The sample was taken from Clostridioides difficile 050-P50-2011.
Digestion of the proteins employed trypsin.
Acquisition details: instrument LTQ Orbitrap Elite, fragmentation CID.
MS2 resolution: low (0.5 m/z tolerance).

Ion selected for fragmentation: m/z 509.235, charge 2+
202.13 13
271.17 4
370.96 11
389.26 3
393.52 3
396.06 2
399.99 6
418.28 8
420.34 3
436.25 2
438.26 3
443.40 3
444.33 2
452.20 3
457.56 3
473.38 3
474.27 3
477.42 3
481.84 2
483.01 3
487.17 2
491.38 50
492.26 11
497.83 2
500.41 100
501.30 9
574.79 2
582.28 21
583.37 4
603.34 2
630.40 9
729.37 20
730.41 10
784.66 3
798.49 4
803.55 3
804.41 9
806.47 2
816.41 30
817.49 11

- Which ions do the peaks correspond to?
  {"b2": 202.13, "b3-H2O": 271.17, "b4-H2O": 418.28, "b4": 436.25, "y4": 438.26, "y9++": 452.20, "parent-H2O++": 500.41, "y6": 582.28, "y6 M+1": 583.37, "y7": 729.37, "y7 M+1": 730.41, "y8-H2O": 798.49, "y8": 816.41, "y8 M+1": 817.49}

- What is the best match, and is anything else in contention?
  NSSFGSSGFK
Reliability: confident

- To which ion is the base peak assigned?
  The peak at m/z 500.41 belongs to parent-H2O++, i.e. the whole peptide after loss of water.

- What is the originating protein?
  Efflux RND transporter periplasmic adaptor subunit (KRQ00_002861, A0A9P3TYS7), residues 24 to 33; it is shared, with other genes numbering 1.